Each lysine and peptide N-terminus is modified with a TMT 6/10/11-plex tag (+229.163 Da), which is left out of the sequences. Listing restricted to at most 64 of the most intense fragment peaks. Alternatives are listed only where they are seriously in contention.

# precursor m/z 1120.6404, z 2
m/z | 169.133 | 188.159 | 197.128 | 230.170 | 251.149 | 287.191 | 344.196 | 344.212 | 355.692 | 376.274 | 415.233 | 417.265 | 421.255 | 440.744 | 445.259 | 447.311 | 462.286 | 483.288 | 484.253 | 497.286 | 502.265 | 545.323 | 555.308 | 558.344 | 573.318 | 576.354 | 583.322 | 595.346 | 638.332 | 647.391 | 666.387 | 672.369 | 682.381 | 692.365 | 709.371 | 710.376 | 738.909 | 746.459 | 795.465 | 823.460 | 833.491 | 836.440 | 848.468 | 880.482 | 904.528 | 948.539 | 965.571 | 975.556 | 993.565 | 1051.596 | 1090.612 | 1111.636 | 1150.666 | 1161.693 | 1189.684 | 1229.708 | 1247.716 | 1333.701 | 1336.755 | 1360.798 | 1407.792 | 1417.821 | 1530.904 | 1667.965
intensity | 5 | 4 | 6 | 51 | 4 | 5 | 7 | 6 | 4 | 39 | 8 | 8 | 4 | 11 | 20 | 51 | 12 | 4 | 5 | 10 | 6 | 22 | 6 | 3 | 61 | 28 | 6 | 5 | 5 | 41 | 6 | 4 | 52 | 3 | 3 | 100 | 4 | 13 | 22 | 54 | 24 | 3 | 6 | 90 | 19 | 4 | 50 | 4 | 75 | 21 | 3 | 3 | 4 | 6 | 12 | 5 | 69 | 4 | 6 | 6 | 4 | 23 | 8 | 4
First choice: GGTQHLGLPVFASVAEAK (firm, 99%)
Elemental formula: C96[13C]8H168N24[15N]2O28
Precursor error: -3.0 ppm
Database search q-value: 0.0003
Protein: Succinate--CoA ligase [ADP/GDP-forming] subunit alpha, mitochondrial (Scsalpha1, Q94522)
Position in protein: 73-90
Ion assignments:
- 169.133: int PV-CO
- 197.128: int PV
- 230.170: tag ion
- 251.149: int HL
- 287.191: b1
- 344.196: int PVF
- 344.212: b2
- 376.274: y1
- 415.233: int PVFA
- 417.265: a3
- 421.255: int HLGL
- 445.259: b3
- 447.311: y2
- 502.265: int PVFAS
- 545.323: a4
- 555.308: b4-H2O
- 558.344: y3-H2O
- 573.318: b4
- 576.354: y3
- 595.346: b10^2+
- 647.391: y4
- 682.381: a5
- 692.365: b5-H2O
- 710.376: b5
- 738.909: b13-H2O^2+
- 746.459: y5
- 795.465: a6
- 823.460: b6
- 833.491: y6
- 880.482: b7
- 904.528: y7
- 965.571: a8
- 975.556: b8-H2O
- 993.565: b8
- 1051.596: y8
- 1090.612: b9
- 1111.636: prec-H2O^2+
- 1150.666: y9
- 1161.693: a10
- 1189.684: b10
- 1229.708: y10-H2O
- 1247.716: y10
- 1336.755: b11
- 1360.798: y11
- 1407.792: b12
- 1417.821: y12
- 1530.904: y13
- 1667.965: y14

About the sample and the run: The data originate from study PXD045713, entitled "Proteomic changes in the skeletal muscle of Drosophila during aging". Sample origin: Drosophila melanogaster. Conditions of this sample: run type: fraction series; strain: w1118; material: thorax (skeletal muscle), male; mixed conditions: age 1 week and 8 weeks; fraction: 3. Proteolysis was carried out with trypsin. The peptide ions were fragmented by HCD; the mass spectrometer was Orbitrap Fusion.